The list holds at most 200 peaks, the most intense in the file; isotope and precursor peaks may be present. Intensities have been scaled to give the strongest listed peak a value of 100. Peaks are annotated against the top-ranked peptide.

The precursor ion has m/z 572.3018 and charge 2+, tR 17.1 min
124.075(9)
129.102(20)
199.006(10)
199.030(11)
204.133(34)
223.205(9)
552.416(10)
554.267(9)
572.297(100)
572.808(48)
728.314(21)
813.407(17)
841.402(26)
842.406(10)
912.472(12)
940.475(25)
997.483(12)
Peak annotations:
204.13,y2
554.27,b4
728.31,b5
841.40,b6
940.48,b7
997.48,b8
129.10,y1-H2O
813.41,a6
912.47,a7
572.30,p²⁺
842.41,b6 13C
Ranked matches:
#1 RYYAC(+71.04)IVGK (prob. 70%)
Measured neutral mass: 1142.589 Da

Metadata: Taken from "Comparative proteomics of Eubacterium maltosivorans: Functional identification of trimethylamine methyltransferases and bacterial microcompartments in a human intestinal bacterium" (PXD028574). The sample is from Eubacterium maltosivorans. The sample: material: cells; medium: basal medium with 2.5 g/L peptone and 2.5 g/L yeast extract; treatment: carnitine; dose: 20 mM; time: late exponential phase. Protein digestion was performed with trypsin. Spectra from Orbitrap Exploris 480, fragmentation method HCD.